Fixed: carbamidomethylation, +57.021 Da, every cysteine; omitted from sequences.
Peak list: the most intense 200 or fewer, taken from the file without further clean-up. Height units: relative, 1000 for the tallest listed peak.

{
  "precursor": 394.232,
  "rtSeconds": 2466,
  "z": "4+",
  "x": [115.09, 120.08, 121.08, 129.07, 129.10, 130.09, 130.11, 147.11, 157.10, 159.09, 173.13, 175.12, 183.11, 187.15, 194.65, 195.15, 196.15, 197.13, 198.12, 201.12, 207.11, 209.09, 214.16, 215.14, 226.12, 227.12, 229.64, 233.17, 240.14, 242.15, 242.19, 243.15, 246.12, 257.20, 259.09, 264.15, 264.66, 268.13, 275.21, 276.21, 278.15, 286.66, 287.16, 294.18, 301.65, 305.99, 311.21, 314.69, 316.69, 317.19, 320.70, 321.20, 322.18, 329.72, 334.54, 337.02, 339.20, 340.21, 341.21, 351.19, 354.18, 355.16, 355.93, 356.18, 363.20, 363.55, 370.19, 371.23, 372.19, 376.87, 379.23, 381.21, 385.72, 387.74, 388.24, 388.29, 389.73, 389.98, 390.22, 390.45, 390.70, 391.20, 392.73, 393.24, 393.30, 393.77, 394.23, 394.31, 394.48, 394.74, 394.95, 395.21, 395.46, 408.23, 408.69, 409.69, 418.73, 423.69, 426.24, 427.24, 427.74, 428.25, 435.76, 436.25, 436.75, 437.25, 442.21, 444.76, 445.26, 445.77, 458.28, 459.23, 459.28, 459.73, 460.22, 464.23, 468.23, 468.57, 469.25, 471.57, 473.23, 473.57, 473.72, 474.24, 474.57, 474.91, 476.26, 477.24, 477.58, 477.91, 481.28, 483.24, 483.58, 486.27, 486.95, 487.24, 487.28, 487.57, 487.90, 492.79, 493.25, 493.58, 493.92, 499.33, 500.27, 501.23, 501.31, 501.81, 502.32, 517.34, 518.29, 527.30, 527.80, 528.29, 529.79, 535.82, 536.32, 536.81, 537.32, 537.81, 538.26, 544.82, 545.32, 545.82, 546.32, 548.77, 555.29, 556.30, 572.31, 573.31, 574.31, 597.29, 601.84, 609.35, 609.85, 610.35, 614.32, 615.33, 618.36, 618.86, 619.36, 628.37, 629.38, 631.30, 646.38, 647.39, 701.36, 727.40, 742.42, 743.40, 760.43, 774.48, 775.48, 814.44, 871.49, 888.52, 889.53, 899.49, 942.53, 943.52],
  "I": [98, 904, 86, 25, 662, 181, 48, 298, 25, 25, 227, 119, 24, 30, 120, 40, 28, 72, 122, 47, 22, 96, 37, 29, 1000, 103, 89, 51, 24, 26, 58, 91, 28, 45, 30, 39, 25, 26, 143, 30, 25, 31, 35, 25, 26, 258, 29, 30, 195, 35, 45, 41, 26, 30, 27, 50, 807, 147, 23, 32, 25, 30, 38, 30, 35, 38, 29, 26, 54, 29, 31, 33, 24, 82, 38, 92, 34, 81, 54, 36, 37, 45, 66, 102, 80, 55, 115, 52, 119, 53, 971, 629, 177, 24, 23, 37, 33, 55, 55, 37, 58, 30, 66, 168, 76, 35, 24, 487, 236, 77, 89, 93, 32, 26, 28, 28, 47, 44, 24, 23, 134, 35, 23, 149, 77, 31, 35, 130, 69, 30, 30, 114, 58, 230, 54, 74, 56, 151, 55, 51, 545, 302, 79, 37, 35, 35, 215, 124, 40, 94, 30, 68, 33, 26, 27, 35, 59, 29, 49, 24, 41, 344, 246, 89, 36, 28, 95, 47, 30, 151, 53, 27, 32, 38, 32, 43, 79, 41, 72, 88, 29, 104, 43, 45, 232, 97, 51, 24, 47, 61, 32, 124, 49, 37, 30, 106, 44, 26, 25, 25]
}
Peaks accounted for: 147.11 -> y1 +K | 275.21 -> y2 +K | 388.29 -> y3 +L | 194.65 -> y3^2+ | 517.34 -> y4 +E | 646.38 -> y5 +E | 774.48 -> y6 +K | 387.74 -> y6^2+ | 888.52 -> y7 +N | 444.76 -> y7^2+ | 501.31 -> y8^2+ +L | 334.54 -> y8^3+ | 544.82 -> y9^2+ +S | 363.55 -> y9^3+ | 618.36 -> y10^2+ +F | 226.12 -> b2 +PQ | 339.20 -> b3 +L | 486.27 -> b4 +F | 573.31 -> b5 +S | 129.10 -> y1-H2O | 130.09 -> y1-NH3 | 257.20 -> y2-H2O | 499.33 -> y4-H2O | 628.37 -> y5-H2O | 314.69 -> y5-H2O^2+ | 379.23 -> y6-NH3^2+ | 871.49 -> y7-NH3 | 435.76 -> y7-H2O^2+ | 436.25 -> y7-NH3^2+ | 492.79 -> y8-NH3^2+ | 535.82 -> y9-H2O^2+ | 609.35 -> y10-H2O^2+ | 209.09 -> b2-NH3 | 322.18 -> b3-NH3 | 469.25 -> b4-NH3 | 555.29 -> b5-H2O | 198.12 -> a2 | 311.21 -> a3 | 389.73 -> precursor-H2O^4+ | 389.98 -> precursor-NH3^4+ | 394.23 -> precursor^4+ | 173.13 -> int(SL-CO) | 183.11 -> int(SL-H2O) | 201.12 -> int(SL) | 214.16 -> int(QL-CO) | 242.15 -> int(QL) | 242.19 -> int(LK) | 243.15 -> int(NK) | 259.09 -> int(EE) | 371.23 -> int(ELK) | 372.19 -> int(NKE) | 500.27 -> int(KEEL) | 501.23 -> int(NKEE) | 120.08 -> immonium F | 121.08 -> immonium F 13C | 130.11 -> y1-H2O 13C | 195.15 -> y3^2+ 13C | 227.12 -> b2 13C | 276.21 -> y2 13C | 340.21 -> b3 13C | 341.21 -> b3 13C2 | 388.24 -> y6^2+ 13C | 390.22 -> precursor-NH3^4+ 13C | 394.48 -> precursor^4+ 13C | 436.75 -> y7-NH3^2+ 13C | 437.25 -> y7-NH3^2+ 13C2 | 445.26 -> y7^2+ 13C | 445.77 -> y7^2+ 13C2 | 487.28 -> b4 13C | 501.81 -> y8^2+ 13C | 545.32 -> y9^2+ 13C | 545.82 -> y9^2+ 13C2 | 556.30 -> b5-H2O 13C | 574.31 -> b5 13C | 609.85 -> y10-H2O^2+ 13C | 610.35 -> y10-H2O^2+ 13C2 | 618.86 -> y10^2+ 13C | 619.36 -> y10^2+ 13C2 | 629.38 -> y5-H2O 13C | 647.39 -> y5 13C | 775.48 -> y6 13C | 889.53 -> y7 13C
Potential peptides:
* PQLFSLNKEELKK	99%
Mods: none; Chemical formula: C72H120N18O21; Calculated mass: 1572.8875 Da; Bonds covered: 11 of 12; Protein's organism: Homo sapiens; Neutral mass: 1572.899 Da; Order not fixed by the main ion series: P1-Q2

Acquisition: The sample under study is from Homo sapiens. Peptides were fragmented with HCD.